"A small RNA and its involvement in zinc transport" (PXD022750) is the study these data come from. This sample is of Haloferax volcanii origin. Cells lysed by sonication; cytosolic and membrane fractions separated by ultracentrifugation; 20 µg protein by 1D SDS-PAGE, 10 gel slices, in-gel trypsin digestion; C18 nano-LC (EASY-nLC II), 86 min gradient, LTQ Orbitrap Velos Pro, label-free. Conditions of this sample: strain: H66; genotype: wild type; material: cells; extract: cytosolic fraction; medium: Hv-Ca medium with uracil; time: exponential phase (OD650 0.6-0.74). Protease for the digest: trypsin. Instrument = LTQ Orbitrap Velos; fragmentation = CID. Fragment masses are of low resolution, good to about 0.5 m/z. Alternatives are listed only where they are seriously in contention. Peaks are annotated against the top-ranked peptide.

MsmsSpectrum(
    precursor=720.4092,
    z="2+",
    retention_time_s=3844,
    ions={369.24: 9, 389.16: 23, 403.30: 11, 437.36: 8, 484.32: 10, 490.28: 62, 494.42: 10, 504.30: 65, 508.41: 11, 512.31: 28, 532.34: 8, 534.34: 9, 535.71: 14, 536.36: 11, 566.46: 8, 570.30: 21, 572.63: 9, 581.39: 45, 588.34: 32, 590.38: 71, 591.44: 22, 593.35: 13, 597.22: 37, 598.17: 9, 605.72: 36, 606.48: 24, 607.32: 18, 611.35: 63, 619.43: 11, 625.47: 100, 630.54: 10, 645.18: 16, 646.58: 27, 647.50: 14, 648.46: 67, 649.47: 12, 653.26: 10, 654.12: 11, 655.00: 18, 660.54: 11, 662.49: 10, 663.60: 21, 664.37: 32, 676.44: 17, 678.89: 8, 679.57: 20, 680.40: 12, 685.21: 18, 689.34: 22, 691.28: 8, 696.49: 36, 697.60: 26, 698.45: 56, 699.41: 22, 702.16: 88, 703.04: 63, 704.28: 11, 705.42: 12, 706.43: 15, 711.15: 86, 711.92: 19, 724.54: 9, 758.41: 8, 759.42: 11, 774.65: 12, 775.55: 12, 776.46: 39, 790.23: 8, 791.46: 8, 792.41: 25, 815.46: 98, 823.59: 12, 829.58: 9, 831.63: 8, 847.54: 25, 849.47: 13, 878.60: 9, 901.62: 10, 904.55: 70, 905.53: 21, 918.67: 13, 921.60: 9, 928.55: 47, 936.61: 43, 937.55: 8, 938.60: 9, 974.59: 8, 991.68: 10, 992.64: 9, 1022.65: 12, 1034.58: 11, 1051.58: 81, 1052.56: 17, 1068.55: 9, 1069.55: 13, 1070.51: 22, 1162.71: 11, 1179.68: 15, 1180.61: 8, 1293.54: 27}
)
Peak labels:
403.30  y3
490.28  y4
619.43  y5
815.46  y7
928.55  y8
512.31  b5
625.47  b6
724.54  b7
706.43  b7-H2O
484.32  a5
711.15  precursor-H2O²⁺
Peptide candidates:
  GIVELLVPESQQK (high, 99%)
Mass error: +0.5 ppm; Intensity explained: 20%; Measured neutral mass: 1438.804 Da